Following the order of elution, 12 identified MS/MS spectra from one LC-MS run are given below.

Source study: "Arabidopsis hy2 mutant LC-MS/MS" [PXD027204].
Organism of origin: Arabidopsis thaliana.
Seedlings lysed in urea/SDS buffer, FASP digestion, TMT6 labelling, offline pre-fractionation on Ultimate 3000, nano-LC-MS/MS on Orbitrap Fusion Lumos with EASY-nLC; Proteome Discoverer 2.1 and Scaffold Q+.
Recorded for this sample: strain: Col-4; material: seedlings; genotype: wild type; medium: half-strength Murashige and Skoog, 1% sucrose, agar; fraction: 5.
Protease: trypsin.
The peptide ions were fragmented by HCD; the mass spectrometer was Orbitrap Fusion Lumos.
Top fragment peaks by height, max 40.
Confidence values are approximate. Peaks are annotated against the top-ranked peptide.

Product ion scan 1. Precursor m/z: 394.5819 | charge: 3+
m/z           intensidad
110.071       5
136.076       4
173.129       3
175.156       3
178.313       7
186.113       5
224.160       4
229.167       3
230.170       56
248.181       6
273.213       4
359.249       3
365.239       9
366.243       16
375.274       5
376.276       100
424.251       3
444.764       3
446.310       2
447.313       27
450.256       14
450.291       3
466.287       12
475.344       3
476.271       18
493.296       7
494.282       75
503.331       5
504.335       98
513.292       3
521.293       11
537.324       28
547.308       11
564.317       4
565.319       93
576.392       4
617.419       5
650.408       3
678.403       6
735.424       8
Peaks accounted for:
136.076 immonium Y
224.160 y2++
230.170 cleaved tag
359.249 y1-NH3+
365.239 a1+
376.276 y1+
447.313 y2+
466.287 a2+
476.271 b2-H2O+
494.282 b2+
504.335 y3+
537.324 a3+
547.308 b3-H2O+
565.319 b3+
617.419 y4+
650.408 a4+
678.403 b4+
735.424 b5+
Interpretation: [TMT6plex]-YTALGAK[TMT6plex], fairly confident, 95%

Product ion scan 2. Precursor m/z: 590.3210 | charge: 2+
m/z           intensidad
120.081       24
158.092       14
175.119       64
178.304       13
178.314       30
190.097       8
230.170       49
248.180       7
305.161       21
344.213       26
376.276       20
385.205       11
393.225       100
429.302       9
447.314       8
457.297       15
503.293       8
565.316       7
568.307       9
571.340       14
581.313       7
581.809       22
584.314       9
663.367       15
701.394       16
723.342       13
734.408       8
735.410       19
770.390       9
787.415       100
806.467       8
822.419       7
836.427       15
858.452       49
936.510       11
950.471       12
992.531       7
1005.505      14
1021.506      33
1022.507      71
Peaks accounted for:
120.081 immonium F
158.092 y1-NH3+
175.119 y1+
230.170 cleaved tag
305.161 y2-NH3+
344.213 b1+
393.225 y3+
429.302 a2+
457.297 b2+
571.340 b3+
581.313 precursor-H2O++
581.809 precursor-NH3++
723.342 y6+
770.390 b5-NH3+
787.415 b5+
836.427 y7+
858.452 b6+
Interpretation: [TMT6plex]-NLNTDAFR, confident, 99%

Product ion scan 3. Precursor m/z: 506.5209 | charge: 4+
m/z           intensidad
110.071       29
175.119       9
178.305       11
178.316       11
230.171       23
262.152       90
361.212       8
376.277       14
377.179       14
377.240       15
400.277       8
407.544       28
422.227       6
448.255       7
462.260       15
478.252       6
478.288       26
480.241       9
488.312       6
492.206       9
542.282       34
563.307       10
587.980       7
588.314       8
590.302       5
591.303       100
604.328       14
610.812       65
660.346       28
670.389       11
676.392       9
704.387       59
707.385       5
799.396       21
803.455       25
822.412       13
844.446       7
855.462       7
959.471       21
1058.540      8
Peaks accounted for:
110.071 immonium H
175.119 y1+
230.171 cleaved tag
262.152 y2+
361.212 b1+
377.179 y3+
407.544 y10+++
422.227 HQR internal
462.260 b2+
478.252 y8++
492.206 y4+
542.282 y9++
563.307 a3+
587.980 b13+++
588.314 b13+++ isotope
591.303 b3+
604.328 b8-NH3++
610.812 y10++
660.346 y11++
676.392 a4+
704.387 b4+
799.396 y7+
803.455 b5+
Interpretation: [TMT6plex]-MTEIVHQRPPIDDSR, confident, 99%

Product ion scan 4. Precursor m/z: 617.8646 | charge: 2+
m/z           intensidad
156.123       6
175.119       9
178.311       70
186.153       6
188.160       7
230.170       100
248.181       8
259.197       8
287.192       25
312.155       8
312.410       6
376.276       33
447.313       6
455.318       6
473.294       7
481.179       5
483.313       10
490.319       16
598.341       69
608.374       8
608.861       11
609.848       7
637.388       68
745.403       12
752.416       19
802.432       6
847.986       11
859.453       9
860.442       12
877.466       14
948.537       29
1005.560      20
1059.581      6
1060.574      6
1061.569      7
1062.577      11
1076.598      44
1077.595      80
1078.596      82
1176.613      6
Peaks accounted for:
230.170 cleaved tag
259.197 a1+
287.192 b1+
312.155 PVD internal
376.276 y1+
455.318 a3+
473.294 y2-NH3+
483.313 b3+
490.319 y2+
598.341 b4+
608.861 precursor-H2O++
637.388 y3+
745.403 b5+
752.416 y4+
859.453 b6+
948.537 y6+
Interpretation: [TMT6plex]-GPVDFNK[TMT6plex], confident, 99%

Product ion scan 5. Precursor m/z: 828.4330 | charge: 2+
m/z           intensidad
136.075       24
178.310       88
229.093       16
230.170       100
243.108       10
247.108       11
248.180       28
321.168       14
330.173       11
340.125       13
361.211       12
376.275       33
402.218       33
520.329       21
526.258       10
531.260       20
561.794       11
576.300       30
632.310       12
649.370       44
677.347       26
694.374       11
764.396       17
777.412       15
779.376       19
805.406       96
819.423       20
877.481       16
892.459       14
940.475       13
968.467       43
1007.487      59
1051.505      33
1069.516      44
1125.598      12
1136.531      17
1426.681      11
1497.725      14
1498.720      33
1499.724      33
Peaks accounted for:
230.170 cleaved tag
376.275 y1+
402.218 b2+
520.329 y3+
531.260 b3+
632.310 b4+
649.370 y4+
764.396 y5+
779.376 b5+
819.423 precursor-H2O++
877.481 y6+
892.459 b6+
1007.487 b7+
1125.598 y8+
1136.531 b8+
Interpretation: [TMT6plex]-GDETFLDEGSK[TMT6plex], confident, 99%

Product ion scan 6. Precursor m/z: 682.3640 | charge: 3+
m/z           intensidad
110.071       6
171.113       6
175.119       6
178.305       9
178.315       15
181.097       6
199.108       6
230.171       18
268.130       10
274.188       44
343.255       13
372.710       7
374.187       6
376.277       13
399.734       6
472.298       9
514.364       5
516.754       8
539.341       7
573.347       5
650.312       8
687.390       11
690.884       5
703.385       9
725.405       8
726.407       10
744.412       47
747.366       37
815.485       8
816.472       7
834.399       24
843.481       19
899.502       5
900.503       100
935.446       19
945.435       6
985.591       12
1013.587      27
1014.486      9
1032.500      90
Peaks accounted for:
171.113 GL internal
175.119 y1+
181.097 PT-H2O internal
199.108 PT internal
230.171 cleaved tag
274.188 y2+
343.255 b1+
374.187 y7++
472.298 b2+
516.754 y10++
573.347 b3+
650.312 y6+
687.390 b4+
726.407 b5-H2O+
744.412 b5+
747.366 y7+
815.485 a6+
834.399 y8+
843.481 b6+
900.503 b7+
935.446 y9+
985.591 a8+
1013.587 b8+
1014.486 y10-H2O+
1032.500 y10+
Interpretation: [TMT6plex]-LETNGVGLPTSPSSSDVR, confident, 99%

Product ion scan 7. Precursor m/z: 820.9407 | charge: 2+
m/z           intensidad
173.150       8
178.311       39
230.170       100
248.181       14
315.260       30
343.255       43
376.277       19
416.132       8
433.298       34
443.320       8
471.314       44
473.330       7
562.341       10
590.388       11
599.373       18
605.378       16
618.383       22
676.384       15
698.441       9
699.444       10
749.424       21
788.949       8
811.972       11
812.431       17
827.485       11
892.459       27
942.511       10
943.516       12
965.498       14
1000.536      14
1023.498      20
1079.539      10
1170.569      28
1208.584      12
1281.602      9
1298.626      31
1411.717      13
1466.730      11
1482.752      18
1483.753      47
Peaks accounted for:
230.170 cleaved tag
315.260 a1+
343.255 b1+
376.277 y1+
433.298 y2+
443.320 a2+
471.314 b2+
562.341 y3+
590.388 a3+
618.383 b3+
676.384 y4+
749.424 b4+
812.431 precursor-NH3++
892.459 y6+
965.498 b6+
1023.498 y7+
1079.539 b7+
1170.569 y8+
1208.584 b8+
1281.602 y9-NH3+
1298.626 y9+
Interpretation: [TMT6plex]-IQFMSENEGK[TMT6plex], confident, 99%

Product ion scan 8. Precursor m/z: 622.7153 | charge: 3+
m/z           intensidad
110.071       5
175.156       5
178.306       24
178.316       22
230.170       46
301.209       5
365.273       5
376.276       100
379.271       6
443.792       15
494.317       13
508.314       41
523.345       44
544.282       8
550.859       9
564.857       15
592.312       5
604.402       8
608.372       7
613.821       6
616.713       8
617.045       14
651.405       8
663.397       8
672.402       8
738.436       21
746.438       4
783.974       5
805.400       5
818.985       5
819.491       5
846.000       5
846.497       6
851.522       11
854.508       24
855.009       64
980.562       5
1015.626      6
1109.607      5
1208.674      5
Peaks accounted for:
230.170 cleaved tag
301.209 b1+
376.276 y1+
379.271 b3++
443.792 b4++
508.314 b5++
523.345 y2+
564.857 b6++
608.372 b7++
616.713 precursor-H2O+++
617.045 precursor-NH3+++
651.405 y3+
663.397 b8-H2O++
672.402 b8++
738.436 y4+
851.522 y5+
980.562 y6+
1015.626 b5+
1109.607 y7+
1208.674 y8+
Interpretation: [TMT6plex]-AK[TMT6plex]VEEISQFK[TMT6plex], confident, 99%
Species: Arabidopsis thaliana

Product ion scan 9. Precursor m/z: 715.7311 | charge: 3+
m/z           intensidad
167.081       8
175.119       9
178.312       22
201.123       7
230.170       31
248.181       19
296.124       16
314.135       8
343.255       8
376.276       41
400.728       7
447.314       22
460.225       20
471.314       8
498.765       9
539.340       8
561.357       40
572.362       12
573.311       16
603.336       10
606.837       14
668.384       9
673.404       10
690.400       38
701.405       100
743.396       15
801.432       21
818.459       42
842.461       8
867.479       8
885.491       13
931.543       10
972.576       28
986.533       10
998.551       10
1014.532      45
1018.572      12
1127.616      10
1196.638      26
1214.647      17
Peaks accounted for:
201.123 LS internal
230.170 cleaved tag
296.124 EPS-H2O internal
314.135 EPS internal
343.255 b1+
376.276 y1+
400.728 y5-H2O++
447.314 y2+
471.314 b3+
561.357 y3+
572.362 b4+
690.400 y4+
701.405 b5+
801.432 y5-NH3+
818.459 y5+
867.479 b7-H2O+
885.491 b7+
931.543 y6+
986.533 a8+
1014.532 b8+
1018.572 y7+
1127.616 b9+
1196.638 b10-H2O+
1214.647 b10+
Interpretation: [TMT6plex]-IGATEPSELSIQENAK[TMT6plex], confident, 99%
Species: Arabidopsis thaliana

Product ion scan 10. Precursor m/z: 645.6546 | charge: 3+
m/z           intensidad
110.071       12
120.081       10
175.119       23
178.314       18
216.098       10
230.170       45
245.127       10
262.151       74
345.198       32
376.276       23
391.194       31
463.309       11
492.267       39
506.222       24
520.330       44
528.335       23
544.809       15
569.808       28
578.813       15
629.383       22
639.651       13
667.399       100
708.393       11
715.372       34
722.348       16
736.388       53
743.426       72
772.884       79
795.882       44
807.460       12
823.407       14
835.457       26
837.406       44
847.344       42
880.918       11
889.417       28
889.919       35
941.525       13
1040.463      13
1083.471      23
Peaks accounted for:
120.081 immonium F
175.119 y1+
230.170 cleaved tag
245.127 y2-NH3+
262.151 y2+
345.198 b1+
391.194 y3+
492.267 b2+
506.222 y4+
544.809 b7++
639.651 precursor-H2O+++
708.393 a4+
715.372 b10++
722.348 y12++
736.388 b4+
772.884 b11++
795.882 y13++
807.460 a5+
835.457 b5+
837.406 b12++
847.344 y7+
880.918 b13++
1083.471 y9-NH3+
Interpretation: [TMT6plex]-DFPFVPRPEDDESR, confident, 99%
Species: Arabidopsis thaliana

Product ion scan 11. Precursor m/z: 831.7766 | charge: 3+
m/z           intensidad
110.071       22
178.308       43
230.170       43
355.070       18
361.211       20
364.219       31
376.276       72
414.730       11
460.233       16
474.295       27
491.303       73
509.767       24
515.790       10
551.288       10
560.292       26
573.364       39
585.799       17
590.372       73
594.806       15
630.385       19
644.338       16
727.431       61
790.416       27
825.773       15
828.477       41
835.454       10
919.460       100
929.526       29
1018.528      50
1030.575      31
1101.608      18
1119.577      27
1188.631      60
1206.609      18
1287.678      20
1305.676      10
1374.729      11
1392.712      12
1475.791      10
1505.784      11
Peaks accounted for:
110.071 immonium H
230.170 cleaved tag
361.211 b1+
364.219 y4++
376.276 y1+
474.295 b2+
491.303 y2+
515.790 y7++
573.364 b3+
590.372 y3+
630.385 b4+
727.431 y4+
790.416 b5+
825.773 precursor-H2O+++
828.477 y5+
919.460 b6+
929.526 y6+
1018.528 b7+
1030.575 y7+
1101.608 y8+
1119.577 b8+
1206.609 b9+
1305.676 b10+
1392.712 b11+
1475.791 y12+
Interpretation: [TMT6plex]-MLVGC[Carbamidomethyl]EVTSVSATTTHVDK[TMT6plex], confident, 99%

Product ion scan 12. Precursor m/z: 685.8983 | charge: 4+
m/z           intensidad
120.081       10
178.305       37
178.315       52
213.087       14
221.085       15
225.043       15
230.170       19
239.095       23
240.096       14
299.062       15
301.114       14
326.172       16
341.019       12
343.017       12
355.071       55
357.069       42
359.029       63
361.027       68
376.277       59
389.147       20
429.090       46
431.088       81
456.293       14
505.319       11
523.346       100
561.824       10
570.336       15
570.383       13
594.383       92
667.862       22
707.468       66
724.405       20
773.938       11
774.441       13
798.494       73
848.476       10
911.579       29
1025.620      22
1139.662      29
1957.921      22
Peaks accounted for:
120.081 immonium F
230.170 cleaved tag
301.114 AND internal
326.172 PDL internal
376.277 y1+
523.346 y2+
570.383 b4+
594.383 y3+
707.468 y4+
798.494 b6+
911.579 b7+
1025.620 b8+
1139.662 b9+
Interpretation: [TMT6plex]-AIGVDLLNNPDLVANDAVIAFK[TMT6plex], fairly confident, 90%